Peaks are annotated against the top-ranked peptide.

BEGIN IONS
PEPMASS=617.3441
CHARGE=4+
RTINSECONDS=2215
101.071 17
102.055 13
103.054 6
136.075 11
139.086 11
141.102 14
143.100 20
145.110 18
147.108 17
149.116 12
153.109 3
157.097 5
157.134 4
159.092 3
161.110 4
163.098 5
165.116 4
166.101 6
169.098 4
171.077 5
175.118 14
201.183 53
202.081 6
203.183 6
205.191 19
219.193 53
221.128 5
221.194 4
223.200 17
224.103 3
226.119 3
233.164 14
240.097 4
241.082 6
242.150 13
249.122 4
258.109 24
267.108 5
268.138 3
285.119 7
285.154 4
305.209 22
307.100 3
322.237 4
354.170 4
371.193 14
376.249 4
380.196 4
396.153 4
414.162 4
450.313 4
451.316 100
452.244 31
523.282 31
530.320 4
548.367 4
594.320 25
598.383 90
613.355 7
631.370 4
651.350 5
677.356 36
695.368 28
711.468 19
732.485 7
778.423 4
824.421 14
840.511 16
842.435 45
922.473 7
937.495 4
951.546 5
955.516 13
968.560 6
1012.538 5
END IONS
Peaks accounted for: y1 = 451.316, y2 = 598.383, y3 = 711.468, y4 = 840.511, y5 = 968.560, b1 = 452.244, b2 = 523.282, b3 = 594.320, b4 = 695.368, b5 = 842.435, b6 = 955.516, b7 = 1012.538, y5-NH3 = 951.546, b3-CH4SO = 530.320, b4-CH4SO = 631.370, b4-H2O = 677.356, b5-H2O = 824.421, int. NS = 202.081, int. TF-CO = 221.128, int. QE-H2O = 240.097, int. IQ = 242.150, int. TF = 249.122, int. QE = 258.109, int. IGN = 285.154, int. IQE = 371.193, immonium Q = 101.071, immonium E = 102.055, whole tag = 305.209
Proposed peptides:
#1 [iTRAQ8plex]-M[Oxidation]AATFIGNSTAIQELFK[iTRAQ8plex]	confident, 99%
PTMs: an iTRAQ 8-plex tag on the N-terminus, oxidation on M1 and an iTRAQ 8-plex tag on K17 | Formula: C97[13C]14H180N26[15N]2O32S | Calculated mass: 2465.3450 Da | Error: +0.9 ppm | Intensity explained: 58% | Bond coverage: 12 of 16 | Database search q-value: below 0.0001 | Precursor neutral mass: 2465.347 Da

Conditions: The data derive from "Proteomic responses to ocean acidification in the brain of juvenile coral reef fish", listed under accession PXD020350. Sampled organism(s): Acanthochromis polyacanthus. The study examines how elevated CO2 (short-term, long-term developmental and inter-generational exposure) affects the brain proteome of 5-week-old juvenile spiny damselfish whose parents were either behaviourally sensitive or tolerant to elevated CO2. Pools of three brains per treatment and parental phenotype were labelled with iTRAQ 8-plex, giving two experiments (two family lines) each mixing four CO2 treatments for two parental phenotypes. Conditions of this sample: material: whole brain; time: juvenile, 5 weeks old; extract: protein, tryptic peptides, SCX fractionated; mixed channels: control and elevated CO2 (short-term, long-term, inter-generational) for sensitive and tolerant parental phenotypes. Protein digestion was performed with trypsin. Acquisition instrument: Q Exactive HF.